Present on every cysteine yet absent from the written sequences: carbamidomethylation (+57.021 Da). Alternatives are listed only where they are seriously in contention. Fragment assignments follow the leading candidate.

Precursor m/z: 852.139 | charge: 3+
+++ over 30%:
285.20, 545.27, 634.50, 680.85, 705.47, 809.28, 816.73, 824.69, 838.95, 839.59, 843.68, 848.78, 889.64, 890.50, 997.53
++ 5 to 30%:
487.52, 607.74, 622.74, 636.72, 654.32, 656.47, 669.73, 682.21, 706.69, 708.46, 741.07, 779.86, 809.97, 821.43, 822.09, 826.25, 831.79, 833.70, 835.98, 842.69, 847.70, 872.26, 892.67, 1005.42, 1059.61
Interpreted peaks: 487.52 = y5; 634.50 = y6; 705.47 = y7; 889.64 = y9; 1059.61 = y11; 809.28 = y17^2; 285.20 = b2; 833.70 = b17^2; 824.69 = b17-H2O^2; 890.50 = y9 iso1
Top hit: [Carbamyl]-LKPGGTLVEPTSGNTGIALAFVAAAR - 35%
Measured neutral mass: 2553.395 Da

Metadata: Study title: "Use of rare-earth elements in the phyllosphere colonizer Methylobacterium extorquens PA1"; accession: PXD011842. Species sampled: Methylorubrum extorquens PA1. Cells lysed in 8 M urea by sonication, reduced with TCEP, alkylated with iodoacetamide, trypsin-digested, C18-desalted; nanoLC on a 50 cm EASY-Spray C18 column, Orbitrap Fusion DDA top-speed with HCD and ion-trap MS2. Recorded for this sample: strain: PA1; material: bacterial cells; setting: in planta (Arabidopsis thaliana phyllosphere). The sample was digested using trypsin. Note that the data were acquired on Orbitrap Fusion with HCD fragmentation. Fragment masses are of low resolution, good to about 0.5 m/z.